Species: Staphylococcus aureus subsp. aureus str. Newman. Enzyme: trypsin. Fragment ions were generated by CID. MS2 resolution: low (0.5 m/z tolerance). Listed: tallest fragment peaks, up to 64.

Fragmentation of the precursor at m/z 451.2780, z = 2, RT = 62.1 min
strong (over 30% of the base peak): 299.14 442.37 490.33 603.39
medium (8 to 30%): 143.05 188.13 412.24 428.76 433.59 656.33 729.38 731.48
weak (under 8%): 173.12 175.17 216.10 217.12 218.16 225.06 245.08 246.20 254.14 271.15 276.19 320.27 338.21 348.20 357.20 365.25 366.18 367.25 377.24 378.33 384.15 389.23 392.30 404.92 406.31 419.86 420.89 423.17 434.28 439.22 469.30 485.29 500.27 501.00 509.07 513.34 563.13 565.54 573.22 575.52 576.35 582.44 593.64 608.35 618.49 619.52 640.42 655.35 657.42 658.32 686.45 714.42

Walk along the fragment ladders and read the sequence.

The precursor is at m/z 451.2780, its charge is 2+, and its neutral mass is 900.541 Da.

y series | from C-terminus | start H2O + H+ (19.018):
y2 276.19: +257.17 = a gap that could be A + W, or C(+57.02) + P, or E + K/Q, or R + T
y3 389.23: +113.04 = L/I
y4 490.33: +101.10 = T
y5 603.39: +113.06 = L/I
y6 731.48: +128.09 = K/Q
From the last y ion to the whole peptide (MH+): 170.07 = L/I with the terminal +57.02

From a start of one proton (1.007), the b ions read from the N-terminal end:
b 299.14: +298.13 = unidentified residues
b 412.24: +113.10 = L/I
b 513.34: +101.10 = T
Delta mass, final b ion to full peptide (MH+ minus water): 370.20 = unidentified residues

Putting the steps together: (cam)-L(K/Q)LTL[257.17 Da]. This is not a full sequence. L stands for leucine or isoleucine, which have the same mass.

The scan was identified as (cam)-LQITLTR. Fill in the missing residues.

TR accounts for the 257.17 gap (calc. 257.149).
Calculated mass 900.539 Da; observed 900.541 Da.

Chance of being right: 90%
Peak annotations: 276.19 [y2], 389.23 [y3], 490.33 [y4], 603.39 [y5], 731.48 [y6], 299.14 [b2], 412.24 [b3], 513.34 [b4], 714.42 [y6-NH3], 143.05 [a1], 271.15 [a2], 442.37 [parent-H2O²⁺]